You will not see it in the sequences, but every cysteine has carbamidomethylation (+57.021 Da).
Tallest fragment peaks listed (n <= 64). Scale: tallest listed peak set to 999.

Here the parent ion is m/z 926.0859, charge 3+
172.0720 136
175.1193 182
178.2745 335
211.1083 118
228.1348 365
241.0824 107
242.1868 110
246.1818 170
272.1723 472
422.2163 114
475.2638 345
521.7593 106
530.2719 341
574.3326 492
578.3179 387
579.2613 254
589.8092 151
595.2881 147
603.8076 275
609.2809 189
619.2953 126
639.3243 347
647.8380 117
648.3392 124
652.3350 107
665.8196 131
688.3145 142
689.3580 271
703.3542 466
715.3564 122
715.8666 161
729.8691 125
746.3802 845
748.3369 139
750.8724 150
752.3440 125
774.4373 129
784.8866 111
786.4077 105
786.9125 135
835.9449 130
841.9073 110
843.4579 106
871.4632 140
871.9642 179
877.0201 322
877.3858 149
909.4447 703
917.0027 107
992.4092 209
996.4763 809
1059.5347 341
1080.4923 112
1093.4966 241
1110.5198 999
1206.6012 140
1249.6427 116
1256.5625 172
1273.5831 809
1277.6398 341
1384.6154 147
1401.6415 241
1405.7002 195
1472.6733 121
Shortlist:
  NGLHRPVS[Phospho]TDFAQYNSYGDVSGGVR 80%
  NGLHRPVST[Phospho]DFAQYNSYGDVSGGVR 20%
Measured neutral mass: 2775.236 Da
Matched peaks, taking the likeliest candidate: y11 = 1110.52, y8 = 746.38, y10 = 996.48, y12 = 1273.58, y9 = 909.44, y6 = 574.33, b13-H3PO4^2+ = 703.35, b5 = 578.32, b12-H3PO4^2+ = 639.32, y5 = 475.26, b12-H3PO4 = 1277.64, b10-H3PO4^2+ = 530.27, b10-H3PO4 = 1059.53, b11-H3PO4^2+ = 603.81, y7 = 689.36, b10^2+ = 579.26, y11-NH3 = 1093.50, y13 = 1401.64, b13-H3PO4 = 1405.70, y1 = 175.12, y12-NH3 = 1256.56, y13-NH3 = 1384.62, b12^2+ = 688.31, b11-H3PO4 = 1206.60, b2 = 172.07, b7 = 774.44, b13^2+ = 752.34, y14 = 1472.67, b4 = 422.22, b14-H3PO4^2+ = 784.89, b15-H3PO4^2+ = 841.91, b8-H3PO4 = 843.46

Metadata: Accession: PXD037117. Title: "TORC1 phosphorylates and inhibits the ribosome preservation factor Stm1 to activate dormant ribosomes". The study covers Saccharomyces cerevisiae and Homo sapiens. Sample details: extract: phosphopeptides (Fe(III)-IMAC enrichment). MS/MS acquired on Orbitrap Fusion Lumos.